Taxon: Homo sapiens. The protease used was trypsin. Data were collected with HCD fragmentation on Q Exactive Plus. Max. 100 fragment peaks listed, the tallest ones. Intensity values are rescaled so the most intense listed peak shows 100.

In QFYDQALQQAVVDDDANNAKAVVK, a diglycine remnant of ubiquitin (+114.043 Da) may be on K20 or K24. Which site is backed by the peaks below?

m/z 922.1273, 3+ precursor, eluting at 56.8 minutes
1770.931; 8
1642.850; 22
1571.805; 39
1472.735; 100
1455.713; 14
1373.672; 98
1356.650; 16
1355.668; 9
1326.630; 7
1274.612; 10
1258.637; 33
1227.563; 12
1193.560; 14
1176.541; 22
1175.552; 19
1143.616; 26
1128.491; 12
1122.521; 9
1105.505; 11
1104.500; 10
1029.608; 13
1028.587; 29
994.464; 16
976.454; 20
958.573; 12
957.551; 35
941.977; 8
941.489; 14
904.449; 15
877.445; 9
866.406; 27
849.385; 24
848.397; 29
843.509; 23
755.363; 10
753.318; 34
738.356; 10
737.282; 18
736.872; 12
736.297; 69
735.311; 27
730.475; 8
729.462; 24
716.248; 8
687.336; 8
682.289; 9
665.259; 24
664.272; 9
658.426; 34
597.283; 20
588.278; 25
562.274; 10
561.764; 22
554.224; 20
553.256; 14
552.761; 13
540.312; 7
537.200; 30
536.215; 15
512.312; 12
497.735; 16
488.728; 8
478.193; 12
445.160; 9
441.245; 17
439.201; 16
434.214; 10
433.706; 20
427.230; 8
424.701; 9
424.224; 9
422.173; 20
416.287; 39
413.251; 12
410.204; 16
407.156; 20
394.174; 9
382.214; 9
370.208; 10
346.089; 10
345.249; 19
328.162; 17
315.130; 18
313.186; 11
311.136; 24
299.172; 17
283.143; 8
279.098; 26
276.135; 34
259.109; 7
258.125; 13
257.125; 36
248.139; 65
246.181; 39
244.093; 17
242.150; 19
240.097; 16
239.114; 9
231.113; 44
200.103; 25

The assignment to K20 agrees with y2 at 246.181, y3 at 345.249 and y4 at 416.287, while the assignment to K24 does not. Result: site K20, QFYDQALQQAVVDDDANNAK[GG]AVVK.

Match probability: 0.99
Matched peaks: int(QA) 200.103, int(LQ) 242.150, int(DQ) 244.093, y2 246.181, a2 248.139, int(QQ) 257.125, b2-H2O 258.125, b2-NH3 259.109, b2 276.135, int(YD) 279.098, int(QAV) 299.172, int(QAL) 313.186, int(DQA) 315.130, int(QQA) 328.162, y3 345.249, int(DDD) 346.089, int(LQQ) 370.208, int(YDQ) 407.156, int(K[GG]AV) 413.251, y4 416.287, b3-NH3 422.173, int(QQAV) 427.230, b3 439.201, int(QALQ) 441.245, int(VDDD) 445.160, int(YDQA) 478.193, b4-H2O 536.215, b4-NH3 537.200, b4 554.224, y5 658.426, b5-H2O 664.272, b5-NH3 665.259, b5 682.289, y12++ 687.336, y6 729.462, b6-H2O 735.311, b6-NH3 736.297, y13++ 736.872, b6 753.318, y7 843.509, b7-H2O 848.397, b7-NH3 849.385, b7 866.406, y16-NH3++ 877.445, y8 957.551, b8-H2O 976.454, b8 994.464, y9 1028.587, b9-H2O 1104.500, b9-NH3 1105.505, b9 1122.521, y10 1143.616, b10-H2O 1175.552, b10-NH3 1176.541, b10 1193.560, y11 1258.637, b11-H2O 1274.612, y12-H2O 1355.668, y12-NH3 1356.650, y12 1373.672, y13-NH3 1455.713, y13 1472.735, y14 1571.805, y15 1642.850